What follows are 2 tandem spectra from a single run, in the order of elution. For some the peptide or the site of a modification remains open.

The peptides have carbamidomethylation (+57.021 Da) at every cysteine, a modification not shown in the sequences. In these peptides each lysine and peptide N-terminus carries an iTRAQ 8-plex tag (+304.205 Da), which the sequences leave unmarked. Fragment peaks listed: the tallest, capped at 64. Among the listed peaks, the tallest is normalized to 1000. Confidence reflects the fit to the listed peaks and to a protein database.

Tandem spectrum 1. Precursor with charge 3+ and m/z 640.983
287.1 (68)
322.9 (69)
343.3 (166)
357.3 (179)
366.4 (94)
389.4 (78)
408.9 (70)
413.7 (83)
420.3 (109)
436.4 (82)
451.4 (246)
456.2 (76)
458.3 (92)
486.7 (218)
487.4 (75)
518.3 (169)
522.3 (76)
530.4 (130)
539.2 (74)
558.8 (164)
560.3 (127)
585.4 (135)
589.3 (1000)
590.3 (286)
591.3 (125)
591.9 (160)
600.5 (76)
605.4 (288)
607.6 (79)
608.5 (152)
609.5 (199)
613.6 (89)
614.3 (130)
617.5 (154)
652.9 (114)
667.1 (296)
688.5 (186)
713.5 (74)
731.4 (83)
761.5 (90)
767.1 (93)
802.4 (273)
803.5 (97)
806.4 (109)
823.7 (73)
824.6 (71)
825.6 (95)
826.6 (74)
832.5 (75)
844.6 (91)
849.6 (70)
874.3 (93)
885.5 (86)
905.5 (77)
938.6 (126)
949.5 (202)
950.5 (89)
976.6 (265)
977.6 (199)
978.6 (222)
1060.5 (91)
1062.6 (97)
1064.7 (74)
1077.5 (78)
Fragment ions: b2++ at 287.1; b3++ at 322.9; b4++ at 366.4; b1+ at 420.3; y4+ at 518.3; y9++ at 539.2; b7++ at 560.3; y5+ at 589.3; y5+ M+1 at 590.3; b8++ at 617.5; b9++ at 667.1; y6+ at 688.5; b4+ at 731.4; b11++ at 767.1; y7+ at 802.4; y7+ M+1 at 803.5; y8+ at 949.5; y8+ M+1 at 950.5; y9+ at 1077.5
Leading candidate: DH[+15.9949]ASIQM[+15.9949]NVAEVDR, favoured
Precursor neutral mass: 1919.927 Da

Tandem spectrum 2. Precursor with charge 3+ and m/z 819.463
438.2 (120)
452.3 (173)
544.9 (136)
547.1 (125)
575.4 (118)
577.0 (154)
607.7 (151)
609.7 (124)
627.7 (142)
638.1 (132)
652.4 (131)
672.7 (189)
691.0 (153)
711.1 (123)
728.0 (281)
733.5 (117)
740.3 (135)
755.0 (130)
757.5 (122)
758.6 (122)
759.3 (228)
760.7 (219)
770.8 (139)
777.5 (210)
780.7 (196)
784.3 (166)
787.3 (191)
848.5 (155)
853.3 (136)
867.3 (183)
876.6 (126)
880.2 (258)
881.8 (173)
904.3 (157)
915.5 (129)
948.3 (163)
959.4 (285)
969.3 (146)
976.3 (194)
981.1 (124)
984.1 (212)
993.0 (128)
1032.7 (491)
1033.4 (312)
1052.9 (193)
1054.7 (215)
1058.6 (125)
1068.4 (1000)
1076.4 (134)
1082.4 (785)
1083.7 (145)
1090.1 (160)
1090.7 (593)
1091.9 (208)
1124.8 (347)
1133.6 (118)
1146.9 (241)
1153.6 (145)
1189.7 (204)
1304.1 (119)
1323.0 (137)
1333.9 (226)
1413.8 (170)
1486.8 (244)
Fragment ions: no assignments
Leading candidate: no peptide assigned
Precursor neutral mass: 2455.367 Da

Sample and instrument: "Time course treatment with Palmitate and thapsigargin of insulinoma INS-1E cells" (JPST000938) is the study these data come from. The origin of the sample is Rattus rattus. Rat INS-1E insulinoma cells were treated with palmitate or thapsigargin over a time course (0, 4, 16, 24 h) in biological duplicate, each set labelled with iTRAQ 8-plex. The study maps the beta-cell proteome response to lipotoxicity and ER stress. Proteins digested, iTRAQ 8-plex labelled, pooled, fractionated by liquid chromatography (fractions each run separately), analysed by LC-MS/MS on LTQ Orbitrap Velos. The sample: material: INS-1E insulinoma cells; strain: INS-1E. Digestion protease: trypsin. Instrument used: LTQ Orbitrap Velos. Fragmentation used: CID. Fragment masses are of low resolution, good to about 0.5 m/z.